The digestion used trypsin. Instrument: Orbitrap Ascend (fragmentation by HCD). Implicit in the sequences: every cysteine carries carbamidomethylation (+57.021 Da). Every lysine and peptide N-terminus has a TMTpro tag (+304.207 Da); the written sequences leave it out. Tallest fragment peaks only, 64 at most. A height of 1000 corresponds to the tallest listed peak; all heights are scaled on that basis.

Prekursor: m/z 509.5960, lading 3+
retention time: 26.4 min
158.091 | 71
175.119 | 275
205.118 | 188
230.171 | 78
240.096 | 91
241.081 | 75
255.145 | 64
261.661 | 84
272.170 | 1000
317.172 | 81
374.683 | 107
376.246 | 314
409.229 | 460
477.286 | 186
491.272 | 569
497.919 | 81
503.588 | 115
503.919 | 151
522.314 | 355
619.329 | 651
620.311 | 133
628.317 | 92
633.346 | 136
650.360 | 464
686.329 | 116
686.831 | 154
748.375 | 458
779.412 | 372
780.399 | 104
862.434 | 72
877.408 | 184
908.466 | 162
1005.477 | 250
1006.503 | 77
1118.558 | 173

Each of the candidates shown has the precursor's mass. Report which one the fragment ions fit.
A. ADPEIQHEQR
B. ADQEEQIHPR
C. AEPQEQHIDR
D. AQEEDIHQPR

Best fit: B
Counting the matched b and y ions gives 3 for A, 17 for B, 3 for C and 7 for D.

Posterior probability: 0.99
Peak annotations: y1-NH3 = 158.091, y1 = 175.119, y3++ = 205.118, y2-NH3 = 255.145, y4++ = 261.661, y2 = 272.170, y5-NH3++ = 317.172, b1 = 376.246, y3 = 409.229, b2 = 491.272, parent-H2O+++ = 503.588, parent-NH3+++ = 503.919, y4 = 522.314, b3 = 619.329, b8++ = 628.317, y5-NH3 = 633.346, y5 = 650.360, b4 = 748.375, y6 = 779.412, b5 = 877.408, y7 = 908.466, b6 = 1005.477, b7 = 1118.558